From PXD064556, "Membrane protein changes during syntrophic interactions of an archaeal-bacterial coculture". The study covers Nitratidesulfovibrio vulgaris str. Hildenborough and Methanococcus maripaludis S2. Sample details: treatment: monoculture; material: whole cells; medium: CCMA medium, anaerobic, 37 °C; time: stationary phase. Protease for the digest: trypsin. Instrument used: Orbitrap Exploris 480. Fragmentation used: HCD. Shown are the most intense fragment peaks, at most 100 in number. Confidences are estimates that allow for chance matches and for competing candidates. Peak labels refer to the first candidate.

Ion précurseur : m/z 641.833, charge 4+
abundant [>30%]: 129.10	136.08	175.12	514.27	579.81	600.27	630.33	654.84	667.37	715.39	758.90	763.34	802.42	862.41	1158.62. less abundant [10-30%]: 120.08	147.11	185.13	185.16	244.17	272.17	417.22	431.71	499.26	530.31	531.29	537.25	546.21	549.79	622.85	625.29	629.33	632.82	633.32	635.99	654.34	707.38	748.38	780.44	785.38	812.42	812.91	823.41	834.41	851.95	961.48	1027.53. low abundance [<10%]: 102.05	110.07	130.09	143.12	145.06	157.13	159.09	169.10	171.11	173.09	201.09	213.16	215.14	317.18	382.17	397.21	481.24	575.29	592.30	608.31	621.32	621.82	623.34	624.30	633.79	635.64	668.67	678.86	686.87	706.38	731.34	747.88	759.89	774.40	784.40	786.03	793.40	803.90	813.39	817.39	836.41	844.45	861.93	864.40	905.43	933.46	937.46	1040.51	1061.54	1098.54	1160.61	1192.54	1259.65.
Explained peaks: immonium E at 102.05, immonium H at 110.07, immonium Y at 136.08, internal GI-CO at 143.12, internal SG at 145.06, internal GI at 171.11, internal AE-CO at 173.09, y1 at 175.12, internal AE at 201.09, internal IT at 215.14, b6^2+ at 382.17, y4 at 417.22, b7^2+ at 431.71, b8^2+ at 481.24, y5 at 530.31, y10^2+ at 531.29, y11^2+ at 579.81, b5 at 600.27, y12-H2O^2+ at 621.32, y12-NH3^2+ at 621.82, y12^2+ at 630.33, b18^3+ at 633.32, y6 at 667.37, y13^2+ at 686.87, y14-H2O^2+ at 706.38, y14^2+ at 715.39, y15^2+ at 758.90, b6 at 763.34, y7 at 780.44, y16-H2O^2+ at 793.40, y16^2+ at 802.42, a7 at 834.41, y17^2+ at 851.95, b7 at 862.41, b8 at 961.48, y10 at 1061.54, y11 at 1158.62, b11 at 1192.54, y12 at 1259.65
Candidate: RNAEEYVVSSGITPSGHIHIGNAR, 0.99
Modified residues: none
Bond coverage: 15 of 23
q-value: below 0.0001
Neutral mass: 2563.303 Da
Order taken from the database: R1-E5, S15-H17, G21-A23